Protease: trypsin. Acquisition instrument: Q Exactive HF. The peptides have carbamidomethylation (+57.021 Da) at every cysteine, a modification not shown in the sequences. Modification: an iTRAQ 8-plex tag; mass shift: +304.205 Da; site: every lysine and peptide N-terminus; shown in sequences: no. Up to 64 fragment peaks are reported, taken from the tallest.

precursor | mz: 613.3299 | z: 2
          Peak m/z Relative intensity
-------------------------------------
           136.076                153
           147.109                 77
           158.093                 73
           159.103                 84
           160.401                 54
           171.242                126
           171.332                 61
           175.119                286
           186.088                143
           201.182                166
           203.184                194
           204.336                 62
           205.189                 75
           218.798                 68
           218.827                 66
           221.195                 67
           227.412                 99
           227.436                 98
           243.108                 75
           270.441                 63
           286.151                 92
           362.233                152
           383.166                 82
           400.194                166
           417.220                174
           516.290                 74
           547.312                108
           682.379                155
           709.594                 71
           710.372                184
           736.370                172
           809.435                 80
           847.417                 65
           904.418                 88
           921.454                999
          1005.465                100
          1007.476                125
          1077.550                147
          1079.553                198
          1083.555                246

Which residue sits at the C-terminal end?
That is arginine (R).

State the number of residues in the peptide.
The peptide has 9 residues.

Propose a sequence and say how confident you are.
GQGYVGGQR
Match probability: 0.99

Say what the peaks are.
[(175.119, "y1"), (417.220, "y4"), (516.290, "y5"), (736.370, "y7"), (362.233, "b1"), (547.312, "b3"), (710.372, "b4"), (809.435, "b5"), (158.093, "y1-NH3"), (286.151, "y2-NH3"), (400.194, "y4-NH3"), (847.417, "y8-NH3"), (682.379, "a4"), (243.108, "GGQ internal"), (136.076, "imm. Y")]

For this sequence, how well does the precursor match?
-5.3 ppm, based on a calculated m/z of 613.3332.

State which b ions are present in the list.
b1, b3, b4 and b5.

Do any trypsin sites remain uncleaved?
No site was missed.

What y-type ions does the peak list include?
y1, y4, y5 and y7.